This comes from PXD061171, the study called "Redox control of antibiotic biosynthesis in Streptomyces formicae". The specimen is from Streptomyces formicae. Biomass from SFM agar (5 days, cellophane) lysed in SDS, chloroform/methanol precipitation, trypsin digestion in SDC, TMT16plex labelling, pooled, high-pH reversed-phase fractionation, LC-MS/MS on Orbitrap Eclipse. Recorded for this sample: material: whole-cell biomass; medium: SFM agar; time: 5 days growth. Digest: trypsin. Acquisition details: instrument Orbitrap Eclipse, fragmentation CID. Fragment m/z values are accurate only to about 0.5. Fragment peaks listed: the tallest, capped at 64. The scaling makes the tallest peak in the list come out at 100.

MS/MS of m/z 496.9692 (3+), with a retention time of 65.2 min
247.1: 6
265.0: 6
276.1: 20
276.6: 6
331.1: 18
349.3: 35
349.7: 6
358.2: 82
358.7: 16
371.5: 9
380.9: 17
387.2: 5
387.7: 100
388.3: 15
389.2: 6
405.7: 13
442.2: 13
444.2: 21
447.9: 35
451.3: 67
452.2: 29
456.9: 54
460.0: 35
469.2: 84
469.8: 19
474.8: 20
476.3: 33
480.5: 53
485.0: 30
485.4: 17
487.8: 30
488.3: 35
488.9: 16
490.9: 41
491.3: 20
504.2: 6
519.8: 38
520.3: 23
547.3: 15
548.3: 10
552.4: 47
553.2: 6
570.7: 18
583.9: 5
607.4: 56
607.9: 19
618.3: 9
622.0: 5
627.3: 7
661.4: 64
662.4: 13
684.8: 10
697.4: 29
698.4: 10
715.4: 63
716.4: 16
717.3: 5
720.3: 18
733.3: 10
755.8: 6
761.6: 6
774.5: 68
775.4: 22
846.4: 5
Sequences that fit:
1. [+304.2071]-ENLIYTK[+304.2071] (98%)
Modified residues: a TMTpro tag on the N-terminus and a TMTpro tag on K7
Formula: C56[13C]14H115N11[15N]4O19
Theoretical neutral mass: 1487.8845 Da
Precursor mass error: +0.9 ppm
Explained intensity: 46%
Backbone bonds with an ion: 4 of 6
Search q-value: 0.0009
From protein: NADH-quinone oxidoreductase subunit I (nuoI, A0A291QE48)
Position in protein: 160-166
Species: Streptomyces formicae
Precursor neutral mass: 1487.886 Da
Peak assignments: y1+ at 451.3; y2+ at 552.4; y2++ at 276.6; y3+ at 715.4; y3++ at 358.2; b3+ at 661.4; b4+ at 774.5; b4++ at 387.7; b5++ at 469.2; b6++ at 519.8; y3-H2O+ at 697.4; precursor-H2O+++ at 490.9; y2+ iso1 at 553.2; b3+ iso1 at 662.4; y3+ iso1 at 716.4; b4+ iso1 at 775.4